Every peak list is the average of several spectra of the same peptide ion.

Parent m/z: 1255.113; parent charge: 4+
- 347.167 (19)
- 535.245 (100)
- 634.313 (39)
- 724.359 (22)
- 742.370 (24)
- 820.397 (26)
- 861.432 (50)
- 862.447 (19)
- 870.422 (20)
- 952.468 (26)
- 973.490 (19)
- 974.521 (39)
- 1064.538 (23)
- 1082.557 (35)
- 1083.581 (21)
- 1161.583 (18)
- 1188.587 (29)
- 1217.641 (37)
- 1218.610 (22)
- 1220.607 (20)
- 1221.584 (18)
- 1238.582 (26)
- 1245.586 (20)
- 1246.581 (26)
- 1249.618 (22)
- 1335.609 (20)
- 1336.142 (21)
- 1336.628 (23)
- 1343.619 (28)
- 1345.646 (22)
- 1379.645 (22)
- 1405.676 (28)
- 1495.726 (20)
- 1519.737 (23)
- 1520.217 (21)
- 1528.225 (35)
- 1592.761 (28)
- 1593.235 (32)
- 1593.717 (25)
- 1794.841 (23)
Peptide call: QDLATGGVQVLSSTFLDETPSLAPN(+0.98)GTM(+15.99)VIYSSSQGMGSVLNLVSTDGR (very likely)
Mods: deamidation on N25 and oxidation on M28 | Formula: C213H346N56O79S2 | Theoretical neutral mass: 5016.4220 Da | Matched intensity: 55% | Cleavages seen: 13 of 48 | Species: Escherichia coli
Annotated peaks: y3 = 347.167, y5 = 535.245, y6 = 634.313, b8-H2O = 724.359, b8 = 742.370, y8 = 861.432, y8 M+1 = 862.447, b9 = 870.422, b10-NH3 = 952.468, y9 = 974.521, b11 = 1082.557, y12 = 1217.641, y26-NH3(2+) = 1335.609, y27(2+) = 1379.645, y14 = 1405.676, y30-NH3(2+) = 1519.737, y30-NH3(2+) M+1 = 1520.217, y30(2+) = 1528.225, y18 = 1794.841

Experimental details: Organism(s): Escherichia coli. Fragmentation | HCD.